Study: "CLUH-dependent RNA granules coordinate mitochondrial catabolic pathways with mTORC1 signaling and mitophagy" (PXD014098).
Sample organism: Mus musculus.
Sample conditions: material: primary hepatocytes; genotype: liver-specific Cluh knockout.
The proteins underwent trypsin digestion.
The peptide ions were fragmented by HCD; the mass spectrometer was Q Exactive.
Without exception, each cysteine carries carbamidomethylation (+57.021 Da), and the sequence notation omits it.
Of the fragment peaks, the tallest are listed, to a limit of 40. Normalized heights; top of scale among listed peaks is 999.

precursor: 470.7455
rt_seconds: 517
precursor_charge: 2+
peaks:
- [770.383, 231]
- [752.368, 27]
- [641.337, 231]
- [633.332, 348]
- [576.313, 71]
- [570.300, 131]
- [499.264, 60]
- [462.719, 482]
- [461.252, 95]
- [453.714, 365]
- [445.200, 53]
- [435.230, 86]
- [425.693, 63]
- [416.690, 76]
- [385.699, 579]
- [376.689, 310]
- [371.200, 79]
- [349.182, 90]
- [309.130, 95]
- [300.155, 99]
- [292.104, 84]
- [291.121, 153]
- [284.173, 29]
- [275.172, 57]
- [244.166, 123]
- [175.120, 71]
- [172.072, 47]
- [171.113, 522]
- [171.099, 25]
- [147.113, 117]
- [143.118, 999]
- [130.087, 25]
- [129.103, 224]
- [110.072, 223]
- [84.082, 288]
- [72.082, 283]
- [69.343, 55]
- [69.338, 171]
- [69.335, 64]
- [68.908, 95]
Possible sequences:
#1 AVEAAQSHK [0.99]
Share of listed intensity explained: 63% | Protein match: Alanine aminotransferase 2 (Gpt2, Q8BGT5) | Organism: Mus musculus | Neutral mass: 939.476 Da | Order not fixed by the main ion series: none
Marked peaks:
y1 147.113
y2 284.173
y3 371.200
y4 499.264
y5 570.300
y6 641.337
y7 770.383
y7^2 385.699
y8^2 435.230
b2 171.113
b3 300.155
y1-H2O 129.103
y1-NH3 130.087
y7-H2O 752.368
y7-H2O^2 376.689
a2 143.118
imm(V) 72.082
imm(K-NH3) 84.082
imm(H) 110.072
Apparently also in the isolation window: GNHGNISSR, charge 2, m/z 471.23; its peaks: b2 172.072, y1 175.120, b3 309.130, y3 349.182, y5 576.313, y6 633.332